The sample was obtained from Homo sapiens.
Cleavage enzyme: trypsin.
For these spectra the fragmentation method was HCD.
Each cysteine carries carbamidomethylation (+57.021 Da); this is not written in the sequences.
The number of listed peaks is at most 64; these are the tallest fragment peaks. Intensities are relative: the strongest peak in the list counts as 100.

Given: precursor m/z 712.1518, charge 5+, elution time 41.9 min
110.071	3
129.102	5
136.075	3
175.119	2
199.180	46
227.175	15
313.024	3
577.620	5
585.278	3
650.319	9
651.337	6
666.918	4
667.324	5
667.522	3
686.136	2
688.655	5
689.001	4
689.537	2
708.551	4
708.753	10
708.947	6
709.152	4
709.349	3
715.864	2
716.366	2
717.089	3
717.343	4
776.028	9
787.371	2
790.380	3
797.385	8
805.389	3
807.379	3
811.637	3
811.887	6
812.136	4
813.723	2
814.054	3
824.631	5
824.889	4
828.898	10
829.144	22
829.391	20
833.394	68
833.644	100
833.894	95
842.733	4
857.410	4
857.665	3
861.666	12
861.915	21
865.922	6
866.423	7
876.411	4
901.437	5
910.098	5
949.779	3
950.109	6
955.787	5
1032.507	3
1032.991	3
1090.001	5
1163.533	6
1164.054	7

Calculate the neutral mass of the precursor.
In daltons, 3555.723, from (m/z − 1.00728) × 5.

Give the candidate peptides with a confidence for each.
IISSYKHTTSIFDDFAHYEKRQEEEEVVR, 0.99

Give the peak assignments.
110.071 immonium H
136.075 immonium Y
175.119 y1
199.180 a2
227.175 b2
577.620 y13+++
650.319 y15+++
651.337 y10++
666.918 y27^5
688.655 y16+++
689.537 y28^5
708.551 prec-H2O^5
708.753 prec-NH3^5
715.864 y11++
716.366 y11++ isotope
776.028 y18+++
797.385 y12++
813.723 y19+++
814.054 y19+++ isotope
842.733 y20+++
857.410 y13-NH3++
865.922 y13++
866.423 y13++ isotope
876.411 y21+++
901.437 y14++
910.098 y22+++
955.787 y23+++
1090.001 y17++
1163.533 y18++